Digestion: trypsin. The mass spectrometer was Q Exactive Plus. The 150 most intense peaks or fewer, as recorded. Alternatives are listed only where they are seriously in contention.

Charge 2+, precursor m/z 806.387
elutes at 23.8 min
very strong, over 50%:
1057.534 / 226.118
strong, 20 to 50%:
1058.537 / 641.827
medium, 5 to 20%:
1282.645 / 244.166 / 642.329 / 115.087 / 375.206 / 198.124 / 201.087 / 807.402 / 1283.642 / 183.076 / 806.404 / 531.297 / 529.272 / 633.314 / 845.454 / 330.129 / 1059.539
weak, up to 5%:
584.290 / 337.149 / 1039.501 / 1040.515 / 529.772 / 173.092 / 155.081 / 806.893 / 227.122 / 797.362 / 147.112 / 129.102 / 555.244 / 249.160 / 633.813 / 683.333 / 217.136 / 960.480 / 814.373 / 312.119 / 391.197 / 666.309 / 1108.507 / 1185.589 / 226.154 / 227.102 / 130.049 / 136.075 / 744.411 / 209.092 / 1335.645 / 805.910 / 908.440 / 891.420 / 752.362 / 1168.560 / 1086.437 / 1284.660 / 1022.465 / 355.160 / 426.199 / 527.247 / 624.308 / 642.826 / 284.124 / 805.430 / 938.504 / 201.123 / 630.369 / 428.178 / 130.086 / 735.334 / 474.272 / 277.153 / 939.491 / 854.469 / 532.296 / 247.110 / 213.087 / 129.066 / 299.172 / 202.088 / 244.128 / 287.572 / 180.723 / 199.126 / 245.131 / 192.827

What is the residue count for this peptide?
A total of 15 residues.

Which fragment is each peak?
y1-18: 129.10
y1-17: 130.09
y1: 147.11
a2: 173.09
b2-18: 183.08
int PQ-28: 198.12
int PQ-28 13C: 199.13
b2: 201.09
b2 13C: 202.09
int EP-18: 209.09
int PD: 213.09
int PQ: 226.12
y2-18: 226.15
int EP: 227.10
int PQ 13C: 227.12
y2: 244.17
b3-18: 312.12
b3: 330.13
int EPQ-18: 337.15
int EPQ: 355.16
y3: 375.21
int AEPQ: 426.20
int PDTN: 428.18
y4: 474.27
a5: 527.25
y10(2+): 529.27
y10(2+) 13C: 529.77
y5: 531.30
y5 13C: 532.30
b5: 555.24
y11-18(2+): 584.29
y6: 630.37
y12-17(2+): 633.31
y12-17(2+) 13C: 633.81
y12(2+): 641.83
y12(2+) 13C: 642.33
y12(2+) 13C2: 642.83
y7: 744.41
y8: 845.45
y9: 960.48
y10: 1057.53
y10 13C: 1058.54
y10 13C2: 1059.54
y11-17: 1168.56
y11: 1185.59
y12: 1282.65
y12 13C: 1283.64

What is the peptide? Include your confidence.
EAEPQPDTNVGVMPK (secure)

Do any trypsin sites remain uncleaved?
There are none.

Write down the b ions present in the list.
b2, b3 and b5.